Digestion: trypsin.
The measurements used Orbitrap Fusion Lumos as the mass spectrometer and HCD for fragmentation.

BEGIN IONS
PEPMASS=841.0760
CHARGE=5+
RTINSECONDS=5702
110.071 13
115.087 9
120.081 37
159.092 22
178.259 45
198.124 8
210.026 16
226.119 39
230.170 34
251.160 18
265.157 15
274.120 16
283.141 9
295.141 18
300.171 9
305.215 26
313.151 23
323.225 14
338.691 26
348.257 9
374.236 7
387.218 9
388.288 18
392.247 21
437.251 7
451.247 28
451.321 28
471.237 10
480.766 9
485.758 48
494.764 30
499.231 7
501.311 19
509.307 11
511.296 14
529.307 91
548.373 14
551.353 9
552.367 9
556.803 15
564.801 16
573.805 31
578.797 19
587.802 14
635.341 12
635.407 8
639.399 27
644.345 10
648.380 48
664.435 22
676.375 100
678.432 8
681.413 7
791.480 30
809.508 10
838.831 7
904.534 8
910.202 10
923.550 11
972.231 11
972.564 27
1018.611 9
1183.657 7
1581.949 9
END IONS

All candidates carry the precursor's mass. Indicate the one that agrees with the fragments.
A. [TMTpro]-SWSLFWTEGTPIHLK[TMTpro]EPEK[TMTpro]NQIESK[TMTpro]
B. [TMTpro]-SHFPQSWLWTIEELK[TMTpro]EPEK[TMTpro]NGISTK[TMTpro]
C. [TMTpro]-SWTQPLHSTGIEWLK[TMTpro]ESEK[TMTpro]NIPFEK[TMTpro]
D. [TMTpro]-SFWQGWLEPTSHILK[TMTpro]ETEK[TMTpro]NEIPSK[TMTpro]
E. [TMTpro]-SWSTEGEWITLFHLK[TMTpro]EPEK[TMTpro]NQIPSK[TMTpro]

The answer is B.

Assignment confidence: 99%
Peak assignments: 451.321 [y_1] | 552.367 [y_2] | 639.399 [y_3] | 809.508 [y_5] | 923.550 [y_6] | 678.432 [y_7++] | 1581.949 [y_9] | 791.480 [y_9++] | 838.831 [y_14+++] | 910.202 [y_16+++] | 972.231 [y_17+++] | 392.247 [b_1] | 529.307 [b_2] | 265.157 [b_2++] | 676.375 [b_3] | 338.691 [b_3++] | 387.218 [b_4++] | 451.247 [b_5++] | 494.764 [b_6++] | 587.802 [b_7++] | 644.345 [b_8++] | 511.296 [b_2-H2O] | 485.758 [b_6-H2O++] | 578.797 [b_7-H2O++] | 635.341 [b_8-H2O++] | 501.311 [a_2] | 648.380 [a_3] | 198.124 [PQ-CO internal] | 226.119 [PQ internal] | 274.120 [SW internal] | 295.141 [PQS-H2O internal] | 300.171 [WL internal] | 313.151 [PQS internal] | 499.231 [PQSW internal] | 110.071 [imm. H] | 120.081 [imm. F] | 159.092 [imm. W] | 305.215 [whole tag] | 972.564 [y_17+++ iso1]